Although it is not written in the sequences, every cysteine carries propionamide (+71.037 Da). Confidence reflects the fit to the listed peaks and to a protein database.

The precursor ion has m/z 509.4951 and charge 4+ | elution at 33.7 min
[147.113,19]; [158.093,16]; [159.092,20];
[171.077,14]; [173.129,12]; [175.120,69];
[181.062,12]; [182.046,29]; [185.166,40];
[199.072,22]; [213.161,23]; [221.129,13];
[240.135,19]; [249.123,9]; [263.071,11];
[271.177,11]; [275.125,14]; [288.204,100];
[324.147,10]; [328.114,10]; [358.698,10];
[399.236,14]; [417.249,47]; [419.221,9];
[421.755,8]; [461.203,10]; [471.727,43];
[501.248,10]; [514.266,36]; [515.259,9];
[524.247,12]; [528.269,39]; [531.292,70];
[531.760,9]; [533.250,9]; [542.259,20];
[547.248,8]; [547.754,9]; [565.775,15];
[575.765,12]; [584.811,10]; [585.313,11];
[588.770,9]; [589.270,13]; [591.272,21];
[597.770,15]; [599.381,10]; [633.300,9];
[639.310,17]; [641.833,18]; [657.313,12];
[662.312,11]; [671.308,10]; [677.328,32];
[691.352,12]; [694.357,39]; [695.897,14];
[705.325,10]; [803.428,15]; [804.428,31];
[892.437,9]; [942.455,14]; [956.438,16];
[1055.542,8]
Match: DM(+15.99)EKIWHHTFYNELR
Match confidence: very high
Not ruled out: nothing close
Molecular formula: C92H131N25O26S | Calculated monoisotopic mass: 2033.9418 Da | Precursor error: +4.7 ppm | Backbone bonds with an ion: 10 of 14 | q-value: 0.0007 | Neutral mass: 2033.951 Da | Specificity: one end was not made by the enzyme | Order not shown by the fragments: D1-M2, E3-I5, W6-H7
Peak labels:
158.093 → y1-NH3
159.092 → immonium W
175.120 → y1
199.072 → b2-CH4SO
221.129 → internal-TF-CO
249.123 → internal-TF
263.071 → b2
271.177 → y2-NH3
275.125 → internal-HH
288.204 → y2
324.147 → internal-WH
328.114 → b3-CH4SO
399.236 → y3-H2O
417.249 → y3
514.266 → y4-NH3
531.292 → y4
531.760 → y8-NH3^2
547.248 → b8^2
547.754 → b8^2 M+1
588.770 → b9-H2O^2
589.270 → b9-NH3^2
597.770 → b9^2
633.300 → b5
662.312 → b10-H2O^2
671.308 → b10^2
677.328 → y5-NH3
694.357 → y5
892.437 → b7-CH4SO
942.455 → y7
956.438 → b7

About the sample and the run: Sample species: Homo sapiens. The sample: material: primary hepatic stellate cells; treatment: vehicle (PBS); time: 1 h; extract: anti-His tag co-immunoprecipitation. The peptides result from digestion with trypsin. Recorded with HCD fragmentation (instrument: Orbitrap Fusion).